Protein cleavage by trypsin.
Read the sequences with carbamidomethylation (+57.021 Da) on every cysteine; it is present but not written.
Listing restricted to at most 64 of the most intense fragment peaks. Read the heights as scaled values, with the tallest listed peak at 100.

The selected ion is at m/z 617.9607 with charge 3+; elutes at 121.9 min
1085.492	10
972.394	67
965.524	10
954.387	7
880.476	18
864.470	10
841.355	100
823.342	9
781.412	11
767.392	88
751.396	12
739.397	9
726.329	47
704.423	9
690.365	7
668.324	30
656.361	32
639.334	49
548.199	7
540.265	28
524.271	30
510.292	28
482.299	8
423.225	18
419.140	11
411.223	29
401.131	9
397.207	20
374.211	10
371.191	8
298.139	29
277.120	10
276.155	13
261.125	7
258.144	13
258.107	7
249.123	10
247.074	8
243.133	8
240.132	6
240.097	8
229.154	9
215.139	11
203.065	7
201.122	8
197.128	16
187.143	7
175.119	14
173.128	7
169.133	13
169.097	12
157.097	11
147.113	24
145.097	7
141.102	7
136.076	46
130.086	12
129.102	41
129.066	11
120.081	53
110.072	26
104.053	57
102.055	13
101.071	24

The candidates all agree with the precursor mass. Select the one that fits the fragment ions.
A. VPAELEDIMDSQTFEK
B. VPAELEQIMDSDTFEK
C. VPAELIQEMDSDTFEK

B
Matched b and y ions per candidate: 8 for A, 13 for B and 11 for C.

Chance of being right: 0.99
Peak labels:
  147.113 y_1
  276.155 y_2
  423.225 y_3
  524.271 y_4
  726.329 y_6
  841.355 y_7
  972.394 y_8
  197.128 b_2
  397.207 b_4
  510.292 b_5
  639.334 b_6
  767.392 b_7
  880.476 b_8
  129.102 y_1-H2O
  130.086 y_1-NH3
  258.144 y_2-H2O
  823.342 y_7-H2O
  954.387 y_8-H2O
  169.133 a_2
  482.299 a_5
  739.397 a_7
  141.102 PA-CO internal
  169.097 PA internal
  203.065 DS internal
  215.139 EL-CO internal
  240.097 EQ-H2O internal
  243.133 EL internal
  247.074 MD internal
  249.123 TF internal
  258.107 EQ internal
  277.120 FE internal
  298.139 PAE internal
  371.191 LEQ internal
  411.223 PAEL internal
  419.140 DSDT internal
  540.265 PAELE internal
  668.324 PAELEQ internal
  101.071 imm(Q)
  102.055 imm(E)
  104.053 imm(M)
  120.081 imm(F)